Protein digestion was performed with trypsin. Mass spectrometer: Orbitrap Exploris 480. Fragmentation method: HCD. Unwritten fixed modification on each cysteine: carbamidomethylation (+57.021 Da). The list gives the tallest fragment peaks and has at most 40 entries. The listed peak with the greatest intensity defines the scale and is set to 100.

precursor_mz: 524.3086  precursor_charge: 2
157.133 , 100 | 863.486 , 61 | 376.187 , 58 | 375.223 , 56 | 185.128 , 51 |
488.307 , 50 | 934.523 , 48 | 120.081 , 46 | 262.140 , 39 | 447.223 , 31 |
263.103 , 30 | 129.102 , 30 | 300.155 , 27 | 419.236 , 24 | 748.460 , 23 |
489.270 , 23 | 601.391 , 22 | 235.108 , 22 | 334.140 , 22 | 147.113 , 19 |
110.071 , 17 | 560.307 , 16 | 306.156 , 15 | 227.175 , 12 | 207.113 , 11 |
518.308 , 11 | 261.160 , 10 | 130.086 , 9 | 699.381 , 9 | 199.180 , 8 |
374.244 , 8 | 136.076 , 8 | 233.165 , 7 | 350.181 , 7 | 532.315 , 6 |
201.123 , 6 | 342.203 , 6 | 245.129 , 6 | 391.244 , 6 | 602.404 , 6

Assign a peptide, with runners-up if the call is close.
LADFIILDK - 0.99

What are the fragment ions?
120.081	imm. F
129.102	y1-H2O+
130.086	y1-NH3+
147.113	y1+
157.133	a2+
185.128	b2+
199.180	internal-II-CO
227.175	internal-II
233.165	internal-FI-CO
235.108	internal-DF-CO
261.160	internal-FI
262.140	y2+
263.103	internal-DF
300.155	b3+
334.140	internal-ADF
342.203	internal-ILD
374.244	internal-FII
375.223	y3+
376.187	internal-DFI
447.223	b4+
488.307	y4+
489.270	internal-DFII
532.315	a5+
560.307	b5+
601.391	y5+
748.460	y6+
863.486	y7+
934.523	y8+

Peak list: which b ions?
b2, b3, b4 and b5.

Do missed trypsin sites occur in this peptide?
Missed cleavages: none.